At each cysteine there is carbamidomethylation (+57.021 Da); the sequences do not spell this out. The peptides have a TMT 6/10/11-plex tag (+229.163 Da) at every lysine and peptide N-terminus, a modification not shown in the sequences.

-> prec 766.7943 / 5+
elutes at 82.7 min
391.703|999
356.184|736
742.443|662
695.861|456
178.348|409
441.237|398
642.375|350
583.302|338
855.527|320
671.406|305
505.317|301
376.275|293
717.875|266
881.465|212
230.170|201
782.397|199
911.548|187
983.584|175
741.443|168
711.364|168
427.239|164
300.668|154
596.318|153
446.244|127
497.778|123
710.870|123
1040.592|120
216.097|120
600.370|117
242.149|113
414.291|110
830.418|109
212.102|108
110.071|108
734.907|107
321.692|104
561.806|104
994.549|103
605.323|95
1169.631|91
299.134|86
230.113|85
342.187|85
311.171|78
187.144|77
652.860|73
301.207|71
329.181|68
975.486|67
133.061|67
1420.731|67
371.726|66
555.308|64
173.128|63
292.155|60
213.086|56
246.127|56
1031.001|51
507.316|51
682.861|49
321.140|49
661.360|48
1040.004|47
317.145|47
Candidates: {"SEHQAVLQSLSQTIECLQQGGHEEGLVHEK": "99%"}
Calculated mass: 3828.9470 Da; Precursor mass error: -3.1 ppm; Share of listed intensity explained: 64%; Backbone bonds with an ion: 18 of 29; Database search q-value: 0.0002; Protein's organism: Homo sapiens; Residues the ladder does not order: S1-E2, L10-I14, C16-Q19, G20-H22, G25-L26
Annotation:
ion	m/z
y1 +K	376.275
y2 +E	505.317
y3 +H	642.375
y3(2+)	321.692
y4 +V	741.443
y6 +GL	911.548
y7 +E	1040.592
y8 +E	1169.631
y11 +GGH	1420.731
y11(2+)	710.870
y15(2+)	975.486
y16(2+) +E	1040.004
b2 +SE	446.244
b3 +H	583.302
b3(2+)	292.155
b4 +Q	711.364
b4(2+)	356.184
b5 +A	782.397
b5(2+)	391.703
b6 +V	881.465
b6(2+)	441.237
b7 +L	994.549
b7(2+)	497.778
b8(2+) +Q	561.806
b9(2+) +S	605.323
y13-NH3(2+)	830.418
y16-H2O(2+)	1031.001
b9-H2O(2+)	596.318
b10-H2O(2+)	652.860
a3	555.308
int(QT-H2O)	212.102
int(QS)	216.097
int(QT)	230.113
int(LQ)	242.149
int(SQT-H2O)	299.134
int(LQS-H2O)	311.171
int(SQT)	317.145
int(LQS)	329.181
immonium H	110.071
intact tag	230.170

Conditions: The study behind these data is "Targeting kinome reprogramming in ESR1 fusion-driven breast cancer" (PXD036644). The study's record names Homo sapiens and Mus musculus. Sample conditions: material: patient-derived xenograft tumor; clinical group: ER-positive breast cancer; fraction: 05. Proteins were subjected to digestion with trypsin. How were the spectra acquired? On LTQ Orbitrap, using HCD.